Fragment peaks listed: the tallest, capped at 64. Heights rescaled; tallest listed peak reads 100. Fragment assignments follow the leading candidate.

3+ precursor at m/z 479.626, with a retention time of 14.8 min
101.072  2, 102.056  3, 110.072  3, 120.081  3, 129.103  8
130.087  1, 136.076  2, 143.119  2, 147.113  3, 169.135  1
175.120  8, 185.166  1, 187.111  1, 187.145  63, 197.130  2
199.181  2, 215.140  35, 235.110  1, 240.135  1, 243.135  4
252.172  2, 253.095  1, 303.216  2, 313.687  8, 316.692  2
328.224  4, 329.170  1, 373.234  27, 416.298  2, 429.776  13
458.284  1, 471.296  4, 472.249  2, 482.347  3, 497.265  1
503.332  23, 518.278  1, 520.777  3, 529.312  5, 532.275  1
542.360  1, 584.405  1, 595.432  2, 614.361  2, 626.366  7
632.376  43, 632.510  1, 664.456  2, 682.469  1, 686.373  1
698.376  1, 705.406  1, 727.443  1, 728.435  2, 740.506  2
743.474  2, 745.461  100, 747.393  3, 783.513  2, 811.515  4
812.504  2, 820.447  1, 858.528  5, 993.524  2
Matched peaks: y1+ 175.120, y4+ 529.312, y5+ 626.366, y5++ 313.687, b4+ 482.347, b5+ 595.432, b6+ 682.469, b7+ 811.515, y11-NH3++ 632.376, b6-H2O+ 664.456, a7+ 783.513, Imm-E 102.056
Peptide candidates:
- RLLVLSEPPKER: 99%
PTMs: none
Elemental formula: C64H113N19O18
Theoretical neutral mass: 1435.8511 Da
Matched intensity: 20%
Protein: Dihydropteroate synthase (DEACI_0549, A0A8S0Y1S9)
Organism: Acididesulfobacillus acetoxydans
Order not shown by the fragments: R1-V4, P9-E11
Likely also present: TLLESIKR/2 at m/z 480.30, with b2+ 215.140, y2+ 303.216, b3+ 328.224, y3+ 416.298, y4+ 503.332, y6+ 745.461

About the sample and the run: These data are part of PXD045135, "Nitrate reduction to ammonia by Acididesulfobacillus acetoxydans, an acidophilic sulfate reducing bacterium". Sample: Acididesulfobacillus acetoxydans. Recorded for this sample: strain: DSM 29876; material: cells; medium: anoxic basal medium with glycerol and yeast extract; time: mid-exponential phase; treatment: nitrate as electron acceptor (20 mM nitrate). Digestion enzyme: trypsin. Which instrument and fragmentation? Orbitrap Exploris 480 and HCD.